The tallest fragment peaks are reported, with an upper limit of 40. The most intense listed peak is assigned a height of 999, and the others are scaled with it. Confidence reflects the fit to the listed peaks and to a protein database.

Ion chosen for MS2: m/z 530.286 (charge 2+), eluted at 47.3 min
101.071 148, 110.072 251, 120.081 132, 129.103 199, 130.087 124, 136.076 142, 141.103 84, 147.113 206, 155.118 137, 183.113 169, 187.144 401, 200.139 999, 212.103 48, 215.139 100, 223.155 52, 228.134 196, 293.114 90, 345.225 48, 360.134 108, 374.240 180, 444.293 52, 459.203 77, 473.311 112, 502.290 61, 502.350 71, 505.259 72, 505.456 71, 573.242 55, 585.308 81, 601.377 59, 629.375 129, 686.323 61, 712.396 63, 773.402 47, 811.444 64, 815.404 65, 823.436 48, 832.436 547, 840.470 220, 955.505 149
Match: NICQQVNIK 99%
Theoretical neutral mass: 1058.5543 Da
Share of listed intensity explained: 51%
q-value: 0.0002
Precursor neutral mass: 1058.557 Da
Order not fixed by the main ion series: N1-I2, C3-Q4, N7-I8
Fragment ions: imm(Q) = 101.071; y1-H2O = 129.103; y1-NH3 = 130.087; y1 = 147.113; a2 = 200.139; b2 = 228.134; internal CQQ = 360.134; y3 = 374.240; b4 = 459.203; y4 = 473.311; y6-NH3 = 712.396; y7-NH3 = 815.404; y7 = 832.436

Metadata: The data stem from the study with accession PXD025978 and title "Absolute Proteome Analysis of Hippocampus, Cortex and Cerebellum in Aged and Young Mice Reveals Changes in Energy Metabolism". Sample source (organism): Mus musculus. Proteins were digested with trypsin. Instrument used: Q Exactive HF. Fragmentation used: HCD.